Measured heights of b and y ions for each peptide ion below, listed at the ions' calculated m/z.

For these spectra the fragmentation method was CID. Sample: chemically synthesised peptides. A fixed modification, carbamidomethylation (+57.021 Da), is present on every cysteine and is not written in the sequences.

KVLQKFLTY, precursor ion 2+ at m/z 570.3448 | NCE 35
Mz:1011.587 int:53 ion:y8
Mz:958.608 int:12 ion:b8
Mz:912.519 int:100 ion:y7
Mz:857.561 int:79 ion:b7
Mz:799.435 int:29 ion:y6
Mz:744.477 int:17 ion:b6
Mz:671.376 int:36 ion:y5
Mz:597.408 int:28 ion:b5
Mz:543.281 int:8 ion:y4
Mz:506.297 int:1 ion:y8 2+
Mz:479.808 int:70 ion:b8 2+
Mz:469.313 int:18 ion:b4
Mz:429.284 int:11 ion:b7 2+
Mz:396.213 int:4 ion:y3
Mz:372.742 int:1 ion:b6 2+
Mz:341.255 int:22 ion:b3
Mz:336.192 int:1 ion:y5 2+
Mz:299.208 int:1 ion:b5 2+
Mz:283.129 int:63 ion:y2
Mz:235.160 int:1 ion:b4 2+
Mz:228.171 int:12 ion:b2
Mz:182.081 int:13 ion:y1

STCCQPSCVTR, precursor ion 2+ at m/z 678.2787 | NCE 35
Mz:1181.438 int:4 ion:b10
Mz:1167.470 int:3 ion:y9
Mz:1080.391 int:6 ion:b9
Mz:1007.440 int:17 ion:y8
Mz:981.322 int:3 ion:b8
Mz:847.409 int:17 ion:y7
Mz:821.292 int:3 ion:b7
Mz:734.260 int:2 ion:b6
Mz:719.350 int:100 ion:y6
Mz:637.207 int:30 ion:b5
Mz:634.763 int:3 ion:y10 2+
Mz:622.298 int:5 ion:y5
Mz:584.239 int:62 ion:y9 2+
Mz:535.266 int:7 ion:y4
Mz:509.148 int:6 ion:b4
Mz:504.223 int:1 ion:y8 2+
Mz:424.208 int:1 ion:y7 2+
Mz:375.235 int:5 ion:y3
Mz:349.118 int:3 ion:b3
Mz:276.167 int:6 ion:y2

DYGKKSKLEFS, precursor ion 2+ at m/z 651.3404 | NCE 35
Mz:1049.563 int:10 ion:b9
Mz:1023.583 int:5 ion:y9
Mz:966.562 int:2 ion:y8
Mz:920.520 int:7 ion:b8
Mz:838.467 int:18 ion:y7
Mz:807.436 int:4 ion:b7
Mz:710.372 int:13 ion:y6
Mz:679.341 int:2 ion:b6
Mz:623.340 int:29 ion:y5
Mz:598.819 int:67 ion:b10 2+
Mz:593.827 int:100 ion:y10 2+
Mz:592.309 int:4 ion:b5
Mz:525.285 int:24 ion:b9 2+
Mz:512.295 int:15 ion:y9 2+
Mz:495.245 int:2 ion:y4
Mz:483.785 int:2 ion:y8 2+
Mz:464.214 int:2 ion:b4
Mz:460.764 int:2 ion:b8 2+
Mz:404.222 int:1 ion:b7 2+
Mz:382.161 int:1 ion:y3
Mz:340.174 int:1 ion:b6 2+
Mz:336.119 int:3 ion:b3
Mz:312.174 int:1 ion:y5 2+
Mz:279.098 int:3 ion:b2
Mz:253.118 int:7 ion:y2

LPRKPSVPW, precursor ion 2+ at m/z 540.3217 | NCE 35
Mz:966.552 int:1 ion:y8
Mz:875.546 int:1 ion:b8
Mz:869.499 int:1 ion:y7
Mz:778.493 int:100 ion:b7
Mz:713.398 int:1 ion:y6
Mz:679.425 int:1 ion:b6
Mz:592.393 int:1 ion:b5
Mz:585.303 int:1 ion:y5
Mz:495.340 int:4 ion:b4
Mz:488.250 int:1 ion:y4
Mz:483.780 int:8 ion:y8 2+
Mz:438.277 int:11 ion:b8 2+
Mz:435.253 int:1 ion:y7 2+
Mz:401.218 int:2 ion:y3
Mz:389.750 int:3 ion:b7 2+
Mz:367.245 int:2 ion:b3
Mz:357.203 int:1 ion:y6 2+
Mz:340.216 int:1 ion:b6 2+
Mz:302.150 int:91 ion:y2
Mz:296.700 int:1 ion:b5 2+
Mz:211.144 int:1 ion:b2
Mz:205.097 int:6 ion:y1

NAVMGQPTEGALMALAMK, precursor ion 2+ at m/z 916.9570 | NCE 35
Mz:1686.801 int:2 ion:b17
Mz:1647.827 int:1 ion:y16
Mz:1555.761 int:2 ion:b16
Mz:1548.758 int:20 ion:y15
Mz:1484.724 int:4 ion:b15
Mz:1417.718 int:24 ion:y14
Mz:1371.640 int:2 ion:b14
Mz:1360.696 int:7 ion:y13
Mz:1300.602 int:5 ion:b13
Mz:1232.638 int:100 ion:y12
Mz:1169.562 int:2 ion:b12
Mz:1135.585 int:2 ion:y11
Mz:1056.478 int:2 ion:b11
Mz:1034.537 int:3 ion:y10
Mz:985.441 int:1 ion:b10
Mz:928.419 int:1 ion:b9
Mz:905.495 int:9 ion:y9
Mz:859.936 int:2 ion:y17 2+
Mz:848.473 int:3 ion:y8
Mz:824.417 int:18 ion:y16 2+
Mz:799.377 int:1 ion:b8
Mz:777.436 int:4 ion:y7
Mz:774.883 int:14 ion:y15 2+
Mz:709.363 int:1 ion:y14 2+
Mz:698.329 int:1 ion:b7
Mz:680.852 int:2 ion:y13 2+
Mz:664.352 int:4 ion:y6
Mz:616.823 int:3 ion:y12 2+
Mz:601.276 int:24 ion:b6
Mz:533.312 int:2 ion:y5
Mz:473.218 int:3 ion:b5
Mz:462.274 int:2 ion:y4
Mz:453.251 int:1 ion:y9 2+
Mz:416.196 int:7 ion:b4
Mz:349.190 int:4 ion:y3
Mz:285.156 int:5 ion:b3
Mz:278.153 int:1 ion:y2

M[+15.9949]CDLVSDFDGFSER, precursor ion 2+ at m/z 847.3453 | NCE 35
Mz:1546.648 int:1 ion:y13
Mz:1519.572 int:2 ion:b13
Mz:1390.529 int:1 ion:b12
Mz:1386.617 int:7 ion:y12
Mz:1303.497 int:8 ion:b11
Mz:1271.590 int:9 ion:y11
Mz:1158.506 int:31 ion:y10
Mz:1156.429 int:2 ion:b10
Mz:1099.407 int:9 ion:b9
Mz:1059.438 int:100 ion:y9
Mz:984.380 int:4 ion:b8
Mz:972.406 int:17 ion:y8
Mz:857.379 int:13 ion:y7
Mz:773.828 int:1 ion:y13 2+
Mz:722.285 int:4 ion:b6
Mz:710.310 int:13 ion:y6
Mz:636.299 int:6 ion:y11 2+
Mz:635.253 int:31 ion:b5
Mz:595.283 int:19 ion:y5
Mz:538.262 int:3 ion:y4
Mz:536.184 int:23 ion:b4
Mz:530.223 int:2 ion:y9 2+
Mz:429.193 int:2 ion:y7 2+
Mz:423.100 int:12 ion:b3
Mz:391.194 int:12 ion:y3
Mz:308.073 int:4 ion:b2
Mz:304.162 int:1 ion:y2

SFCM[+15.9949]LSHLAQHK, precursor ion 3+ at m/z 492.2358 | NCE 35
Mz:1191.529 int:1 ion:b10
Mz:1063.470 int:1 ion:b9
Mz:992.433 int:1 ion:b8
Mz:933.526 int:1 ion:y8
Mz:879.349 int:1 ion:b7
Mz:820.442 int:2 ion:y7
Mz:742.290 int:1 ion:b6
Mz:733.410 int:1 ion:y6
Mz:694.334 int:3 ion:y11 2+
Mz:664.797 int:3 ion:b11 2+
Mz:655.258 int:1 ion:b5
Mz:620.800 int:100 ion:y10 2+
Mz:596.352 int:3 ion:y5
Mz:596.268 int:3 ion:b10 2+
Mz:542.174 int:3 ion:b4
Mz:540.785 int:12 ion:y9 2+
Mz:532.239 int:4 ion:b9 2+
Mz:496.720 int:1 ion:b8 2+
Mz:483.267 int:14 ion:y4
Mz:467.267 int:3 ion:y8 2+
Mz:440.178 int:3 ion:b7 2+
Mz:412.230 int:1 ion:y3
Mz:410.725 int:3 ion:y7 2+
Mz:395.138 int:2 ion:b3
Mz:367.209 int:2 ion:y6 2+
Mz:284.172 int:2 ion:y2
Mz:242.137 int:1 ion:y4 2+
Mz:235.108 int:7 ion:b2
Mz:206.619 int:1 ion:y3 2+
Mz:147.113 int:1 ion:y1